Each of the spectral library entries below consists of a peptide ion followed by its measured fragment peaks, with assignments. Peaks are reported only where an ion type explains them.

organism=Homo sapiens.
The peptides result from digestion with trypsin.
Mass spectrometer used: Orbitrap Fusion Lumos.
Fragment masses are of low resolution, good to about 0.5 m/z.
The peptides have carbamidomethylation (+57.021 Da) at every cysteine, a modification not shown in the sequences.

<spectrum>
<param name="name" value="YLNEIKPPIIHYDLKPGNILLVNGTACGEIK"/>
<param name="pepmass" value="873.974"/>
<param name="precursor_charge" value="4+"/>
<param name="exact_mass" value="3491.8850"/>
<ions>
  <ion mass="778.52" abundance="100" annotation="y7"/>
  <ion mass="835.49" abundance="35" annotation="y8"/>
  <ion mass="249.19" abundance="29" annotation="a2"/>
  <ion mass="740.68" abundance="22" annotation="b19^3"/>
  <ion mass="520.29" abundance="19" annotation="b4"/>
  <ion mass="633.34" abundance="18" annotation="b5"/>
  <ion mass="606.41" abundance="16" annotation="y5"/>
  <ion mass="391.31" abundance="15" annotation="b3"/>
  <ion mass="1110.42" abundance="13" annotation="b19^2"/>
  <ion mass="277.14" abundance="13" annotation="b2"/>
  <ion mass="1167.07" abundance="12" annotation="b20^2"/>
  <ion mass="1181.79" abundance="12" annotation="b10"/>
  <ion mass="521.24" abundance="9" annotation="b4 iso1"/>
  <ion mass="634.27" abundance="8" annotation="b5 iso1"/>
  <ion mass="260.25" abundance="7" annotation="y2"/>
  <ion mass="446.21" abundance="7" annotation="y4"/>
  <ion mass="242.20" abundance="6" annotation="y2-H2O"/>
  <ion mass="1223.32" abundance="5" annotation="b21^2"/>
  <ion mass="1318.82" abundance="5" annotation="b11"/>
  <ion mass="1330.11" abundance="4" annotation="b23^2"/>
  <ion mass="1524.48" abundance="3" annotation="b27^2"/>
</ions>
</spectrum>
Reliability: 99%